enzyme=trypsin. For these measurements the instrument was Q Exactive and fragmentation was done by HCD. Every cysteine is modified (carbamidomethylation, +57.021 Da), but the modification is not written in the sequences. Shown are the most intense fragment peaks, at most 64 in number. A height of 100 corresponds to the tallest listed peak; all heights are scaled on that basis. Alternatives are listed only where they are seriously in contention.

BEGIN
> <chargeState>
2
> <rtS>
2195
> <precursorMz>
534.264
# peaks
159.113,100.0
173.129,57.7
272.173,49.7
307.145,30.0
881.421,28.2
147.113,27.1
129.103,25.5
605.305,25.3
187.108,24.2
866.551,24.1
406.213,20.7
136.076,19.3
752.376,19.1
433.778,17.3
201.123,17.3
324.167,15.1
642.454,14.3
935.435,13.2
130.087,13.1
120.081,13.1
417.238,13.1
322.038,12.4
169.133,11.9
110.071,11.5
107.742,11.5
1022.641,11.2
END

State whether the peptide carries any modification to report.
No, there is none to report.

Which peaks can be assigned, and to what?
m/z 147.113: y1 +K
m/z 307.145: y2 +C
m/z 406.213: y3 +V
m/z 605.305: y5 +AQ
m/z 752.376: y6 +F
m/z 881.421: y7 +E
m/z 187.108: b2 +SV
m/z 129.103: y1-H2O
m/z 130.087: y1-NH3
m/z 159.113: a2
m/z 120.081: imm(F)

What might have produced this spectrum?
SVEFAQVCK (high, 99%)

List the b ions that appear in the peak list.
b2.

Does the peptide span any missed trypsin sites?
None were missed.

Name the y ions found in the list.
y1, y2, y3, y5, y6 and y7.